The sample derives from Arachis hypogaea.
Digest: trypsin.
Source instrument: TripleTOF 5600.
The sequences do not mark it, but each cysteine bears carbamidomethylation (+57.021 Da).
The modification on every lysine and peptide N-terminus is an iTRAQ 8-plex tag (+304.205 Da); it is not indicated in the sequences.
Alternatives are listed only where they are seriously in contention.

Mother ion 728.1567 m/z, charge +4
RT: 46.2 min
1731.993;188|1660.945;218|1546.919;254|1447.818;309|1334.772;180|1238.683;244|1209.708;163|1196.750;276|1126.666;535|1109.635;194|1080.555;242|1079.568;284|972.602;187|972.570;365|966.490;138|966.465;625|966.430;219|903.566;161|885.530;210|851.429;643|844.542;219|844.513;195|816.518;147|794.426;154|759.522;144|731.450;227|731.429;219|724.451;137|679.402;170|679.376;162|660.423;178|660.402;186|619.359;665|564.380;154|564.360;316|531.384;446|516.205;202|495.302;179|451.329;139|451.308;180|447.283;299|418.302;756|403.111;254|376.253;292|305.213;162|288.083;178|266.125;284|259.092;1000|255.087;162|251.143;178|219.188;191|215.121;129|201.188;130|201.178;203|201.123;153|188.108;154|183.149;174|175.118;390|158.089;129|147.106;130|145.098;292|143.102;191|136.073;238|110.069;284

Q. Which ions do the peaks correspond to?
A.
y1 +R: 175.12
y4 +IIY: 564.36
y5 +D: 679.38
y7 +GD: 851.43
y8 +D: 966.47
b1 +A: 376.25
b2 +A: 447.28
b4 +VN: 660.40
b5 +A: 731.43
b6 +L: 844.51
b7 +Q: 972.57
b8 +H: 1109.64
b9 2+ +Q: 619.36
b10 +P: 1334.77
b11 +I: 1447.82
b12 +V: 1546.92
b13 +N: 1660.95
b14 +A: 1731.99
y1-NH3: 158.09
internal DGD: 288.08
internal DGDD: 403.11
immonium H: 110.07
immonium Y: 136.07
tag ion: 305.21

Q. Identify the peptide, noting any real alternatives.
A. AAVNALQHQPIVNAVIDGDDIIYR 99%

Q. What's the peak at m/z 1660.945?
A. You are looking at b13 at m/z 1660.945, which corresponds to the first 13 residues (AAVNALQHQPIVN), charge 1+.